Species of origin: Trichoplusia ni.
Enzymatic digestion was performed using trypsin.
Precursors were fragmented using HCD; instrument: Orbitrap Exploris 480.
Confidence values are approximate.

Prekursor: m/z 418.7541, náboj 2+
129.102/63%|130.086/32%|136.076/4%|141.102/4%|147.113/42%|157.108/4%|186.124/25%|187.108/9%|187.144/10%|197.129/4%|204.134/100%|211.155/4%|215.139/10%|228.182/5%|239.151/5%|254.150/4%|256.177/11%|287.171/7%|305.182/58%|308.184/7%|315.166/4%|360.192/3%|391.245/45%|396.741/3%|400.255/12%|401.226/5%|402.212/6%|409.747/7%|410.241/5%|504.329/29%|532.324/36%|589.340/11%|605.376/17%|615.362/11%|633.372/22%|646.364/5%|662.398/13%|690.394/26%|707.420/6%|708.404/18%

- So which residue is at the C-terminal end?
  Lysine, written K.

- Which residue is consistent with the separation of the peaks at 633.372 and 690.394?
  The observed gap, 57.022, agrees with the residue mass of glycine (G), 57.021.

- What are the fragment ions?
  147.113 is y1 | 204.134 is y2 | 305.182 is y3 | 256.177 is b2 | 532.324 is b4 | 633.372 is b5 | 690.394 is b6 | 129.102 is y1-H2O | 130.086 is y1-NH3 | 186.124 is y2-H2O | 187.108 is y2-NH3 | 287.171 is y3-H2O | 400.255 is y4-H2O | 239.151 is b2-NH3 | 401.226 is b3-H2O | 402.212 is b3-NH3 | 615.362 is b5-H2O | 308.184 is b5-H2O^2 | 228.182 is a2 | 391.245 is a3 | 504.329 is a4 | 605.376 is a5 | 662.398 is a6 | 409.747 is precursor-H2O^2 | 410.241 is precursor-NH3^2 | 187.144 is int IT-CO | 197.129 is int IT-H2O | 215.139 is int IT | 136.076 is imm(Y)

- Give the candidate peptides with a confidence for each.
  RVYITGK
Match confidence: good, 95%
Competing matches: none close